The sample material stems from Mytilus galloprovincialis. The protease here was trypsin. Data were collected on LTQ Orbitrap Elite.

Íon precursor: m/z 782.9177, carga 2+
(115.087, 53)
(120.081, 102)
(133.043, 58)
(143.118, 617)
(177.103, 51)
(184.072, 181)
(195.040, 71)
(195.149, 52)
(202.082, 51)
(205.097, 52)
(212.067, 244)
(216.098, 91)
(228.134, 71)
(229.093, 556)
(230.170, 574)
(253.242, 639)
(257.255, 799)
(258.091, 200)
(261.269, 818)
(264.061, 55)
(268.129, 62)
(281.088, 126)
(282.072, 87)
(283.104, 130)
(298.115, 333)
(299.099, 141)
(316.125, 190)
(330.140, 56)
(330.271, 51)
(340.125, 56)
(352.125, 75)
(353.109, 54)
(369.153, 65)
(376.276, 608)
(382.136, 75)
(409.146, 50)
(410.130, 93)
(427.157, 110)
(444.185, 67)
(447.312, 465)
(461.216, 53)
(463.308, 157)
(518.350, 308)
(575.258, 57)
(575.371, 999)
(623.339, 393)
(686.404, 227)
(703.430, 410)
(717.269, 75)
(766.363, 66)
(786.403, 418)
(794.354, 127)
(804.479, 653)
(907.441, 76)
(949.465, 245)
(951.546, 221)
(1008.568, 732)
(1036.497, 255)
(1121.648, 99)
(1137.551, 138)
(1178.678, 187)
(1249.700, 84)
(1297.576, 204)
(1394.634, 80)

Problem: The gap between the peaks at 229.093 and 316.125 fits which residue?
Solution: The observed gap, 87.032, agrees with the residue mass of serine (S), 87.032.

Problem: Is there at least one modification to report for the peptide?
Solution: Modified: yes (a TMT 6/10/11-plex tag on K14).

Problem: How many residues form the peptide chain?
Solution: 14 residues in total.

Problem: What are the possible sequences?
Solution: {"NNSAGLGFTQGAAK[TMT6plex]": "99%"}

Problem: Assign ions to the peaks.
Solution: immonium F 120.081; internal GF-CO 177.103; internal NS-H2O 184.072; internal NS 202.082; internal GF 205.097; b2-NH3 212.067; internal SAG 216.098; internal GLG 228.134; b2 229.093; tag ion 230.170; b3-H2O 298.115; b3-NH3 299.099; b3 316.125; internal NSAG 330.140; b4-H2O 369.153; y1 376.276; b5-NH3 427.157; b5 444.185; y2 447.312; y3 518.350; y4 575.371; y5-NH3 686.404; y5 703.430; y6 804.479; y7 951.546; y8 1008.568; y9 1121.648; y10 1178.678; y11 1249.700